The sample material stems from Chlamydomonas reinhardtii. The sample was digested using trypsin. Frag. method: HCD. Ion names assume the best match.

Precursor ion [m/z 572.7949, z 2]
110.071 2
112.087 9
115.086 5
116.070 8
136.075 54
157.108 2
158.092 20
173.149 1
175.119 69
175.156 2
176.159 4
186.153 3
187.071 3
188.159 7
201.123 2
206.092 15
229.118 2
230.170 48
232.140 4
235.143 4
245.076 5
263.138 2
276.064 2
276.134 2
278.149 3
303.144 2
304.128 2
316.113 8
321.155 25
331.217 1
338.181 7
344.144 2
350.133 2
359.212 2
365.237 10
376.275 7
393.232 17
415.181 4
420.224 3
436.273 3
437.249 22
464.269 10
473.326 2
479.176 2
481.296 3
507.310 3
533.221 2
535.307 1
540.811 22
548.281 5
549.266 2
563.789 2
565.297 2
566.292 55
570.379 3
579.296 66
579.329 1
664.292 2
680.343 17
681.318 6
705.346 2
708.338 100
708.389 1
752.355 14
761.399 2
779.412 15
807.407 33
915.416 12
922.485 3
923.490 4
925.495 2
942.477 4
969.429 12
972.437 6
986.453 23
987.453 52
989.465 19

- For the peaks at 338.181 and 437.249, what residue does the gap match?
  The separation is 99.068, consistent with valine (V) at residue mass 99.068.

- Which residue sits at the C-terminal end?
  Residue: arginine (R).

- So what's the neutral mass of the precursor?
  In daltons, 1143.575, from (m/z − 1.00728) × 2.

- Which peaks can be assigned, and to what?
  y1 (175.119) | y2 (338.181) | y3 (437.249) | y4 (566.292) | y5 (681.318) | y6 (752.355) | b1 (393.232) | b2 (464.269) | b3 (579.296) | b4 (708.338) | b5 (807.407) | y1-H2O (157.108) | y1-NH3 (158.092) | y2-NH3 (321.155) | y3-NH3 (420.224) | y4-H2O (548.281) | y4-NH3 (549.266) | y5-NH3 (664.292) | a1 (365.237) | a2 (436.273) | a4 (680.343) | a5 (779.412) | parent-H2O++ (563.789) | int. AD (187.071) | int. EV-CO (201.123) | int. EV (229.118) | int. VY-CO (235.143) | int. DE (245.076) | int. VY (263.138) | int. ADE (316.113) | int. DEV (344.144) | int. ADEV (415.181) | imm(R-NH3) (112.087) | imm(Y) (136.075) | intact tag (230.170)

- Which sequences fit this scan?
  * [TMT6plex]-YADEVYR | 99%

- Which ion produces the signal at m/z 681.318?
  m/z 681.318, ion y5, the last 5 residues (DEVYR), charge 1+.

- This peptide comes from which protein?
  Uncharacterized protein (CHLRE_02g101850v5, A8I4R4), residues 33 to 39.